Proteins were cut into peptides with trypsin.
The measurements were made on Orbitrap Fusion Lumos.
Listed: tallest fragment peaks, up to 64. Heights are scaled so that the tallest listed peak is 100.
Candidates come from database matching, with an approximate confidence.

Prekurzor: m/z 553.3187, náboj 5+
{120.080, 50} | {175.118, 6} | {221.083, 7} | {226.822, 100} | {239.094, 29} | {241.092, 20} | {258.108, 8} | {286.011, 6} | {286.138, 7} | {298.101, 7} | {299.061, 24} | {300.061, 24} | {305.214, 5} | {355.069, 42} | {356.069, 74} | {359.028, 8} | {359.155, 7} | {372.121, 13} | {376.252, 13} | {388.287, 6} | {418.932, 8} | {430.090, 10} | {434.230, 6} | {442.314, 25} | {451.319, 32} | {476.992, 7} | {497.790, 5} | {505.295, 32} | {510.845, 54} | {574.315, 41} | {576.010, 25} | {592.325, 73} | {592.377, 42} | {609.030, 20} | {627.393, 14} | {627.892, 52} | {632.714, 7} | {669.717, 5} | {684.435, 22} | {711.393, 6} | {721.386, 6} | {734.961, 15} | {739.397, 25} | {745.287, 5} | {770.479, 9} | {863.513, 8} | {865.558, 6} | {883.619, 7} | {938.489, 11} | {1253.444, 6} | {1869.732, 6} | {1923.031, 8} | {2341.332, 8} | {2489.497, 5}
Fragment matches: 120.080 [Imm-F]; 258.108 [internal-ADA]; 286.138 [internal-VAD]; 305.214 [tag ion]; 359.155 [internal-ADAT]; 376.252 [b1]; 418.932 [y5+++]; 442.314 [y2++]; 451.319 [y1]; 505.295 [b2]; 510.845 [y3++]; 574.315 [b3-H2O]; 576.010 [y10+++]; 592.325 [b3]; 592.377 [y4++]; 609.030 [y11+++]; 627.892 [y5++]; 632.714 [y12+++]; 684.435 [y6++]; 721.386 [b4-H2O]; 734.961 [y7++]; 739.397 [b4]; 770.479 [y8++]; 863.513 [y10++]; 883.619 [y2]; 938.489 [b6]
Best hit: [TMTpro]-AESFQAVADATLAYHK[TMTpro]K[TMTpro] [99%]
Modified residues: a TMTpro tag on the N-terminus, a TMTpro tag on K16 and a TMTpro tag on K17 | Monoisotopic mass: 2761.5585 Da | Matched intensity: 57% | Cleavages seen: 15 of 16 | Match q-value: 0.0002 | Observed mass: 2761.557 Da | Order not fixed by the main ion series: A8-D9